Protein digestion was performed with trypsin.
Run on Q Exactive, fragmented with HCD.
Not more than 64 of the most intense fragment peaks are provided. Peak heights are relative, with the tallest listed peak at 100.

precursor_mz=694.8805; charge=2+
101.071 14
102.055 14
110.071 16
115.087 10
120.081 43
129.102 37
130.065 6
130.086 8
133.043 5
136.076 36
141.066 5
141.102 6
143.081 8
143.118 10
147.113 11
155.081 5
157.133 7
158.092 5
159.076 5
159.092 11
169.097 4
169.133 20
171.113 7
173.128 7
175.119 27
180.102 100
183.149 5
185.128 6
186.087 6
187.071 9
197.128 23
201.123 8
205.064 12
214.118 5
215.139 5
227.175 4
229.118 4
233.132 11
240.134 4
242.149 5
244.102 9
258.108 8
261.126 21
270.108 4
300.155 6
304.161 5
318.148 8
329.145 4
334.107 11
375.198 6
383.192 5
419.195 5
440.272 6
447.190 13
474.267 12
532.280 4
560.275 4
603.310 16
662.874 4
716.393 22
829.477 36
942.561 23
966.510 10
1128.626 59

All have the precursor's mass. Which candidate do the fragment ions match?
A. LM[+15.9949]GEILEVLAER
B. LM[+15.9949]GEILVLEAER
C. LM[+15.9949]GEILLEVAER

(C)
Tally of matched b and y ions: 11 for A, 11 for B and 13 for C.

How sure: 99%
Assigned peaks:
102.06	E immonium
158.09	y1-17
175.12	y1
197.13	b2-64
233.13	a2
261.13	b2
300.16	internal GEI
304.16	y2
318.15	b3
334.11	internal M[+15.9949]GE
375.20	y3
383.19	b4-64
419.20	a4
447.19	b4
474.27	y4
532.28	a5
560.28	b5
603.31	y5
662.87	p-64^2
716.39	y6
829.48	y7
942.56	y8
1128.63	y10